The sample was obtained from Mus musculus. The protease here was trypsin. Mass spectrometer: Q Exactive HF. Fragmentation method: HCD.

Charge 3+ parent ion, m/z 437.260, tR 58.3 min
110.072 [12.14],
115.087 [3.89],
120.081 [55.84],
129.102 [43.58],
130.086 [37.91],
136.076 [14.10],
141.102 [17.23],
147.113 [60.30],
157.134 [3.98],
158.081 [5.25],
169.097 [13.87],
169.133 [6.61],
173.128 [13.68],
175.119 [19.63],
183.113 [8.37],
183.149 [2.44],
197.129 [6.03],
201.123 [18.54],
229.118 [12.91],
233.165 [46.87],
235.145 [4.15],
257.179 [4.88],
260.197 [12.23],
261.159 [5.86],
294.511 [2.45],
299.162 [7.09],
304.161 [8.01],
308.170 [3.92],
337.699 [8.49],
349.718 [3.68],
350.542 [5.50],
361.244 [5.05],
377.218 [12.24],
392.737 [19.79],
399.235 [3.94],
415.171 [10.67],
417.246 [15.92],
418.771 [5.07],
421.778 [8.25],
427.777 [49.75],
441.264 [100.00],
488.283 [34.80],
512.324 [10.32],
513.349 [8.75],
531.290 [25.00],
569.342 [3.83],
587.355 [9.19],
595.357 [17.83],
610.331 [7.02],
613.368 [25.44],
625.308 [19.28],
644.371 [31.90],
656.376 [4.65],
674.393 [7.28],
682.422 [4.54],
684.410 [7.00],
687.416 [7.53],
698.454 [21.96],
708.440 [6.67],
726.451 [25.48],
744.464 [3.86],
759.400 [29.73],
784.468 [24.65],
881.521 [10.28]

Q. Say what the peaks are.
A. 147.113 -> y1+ | 513.349 -> y4+ | 257.179 -> y4++ | 687.416 -> y6+ | 784.468 -> y7+ | 392.737 -> y7++ | 881.521 -> y8+ | 441.264 -> y8++ | 350.542 -> y10+++ | 261.159 -> b2+ | 129.102 -> y1-H2O+ | 130.086 -> y1-NH3+ | 233.165 -> a2+ | 120.081 -> imm(F)

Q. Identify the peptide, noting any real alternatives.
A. FIPAPPSSPLRK
ID confidence: confident, 98%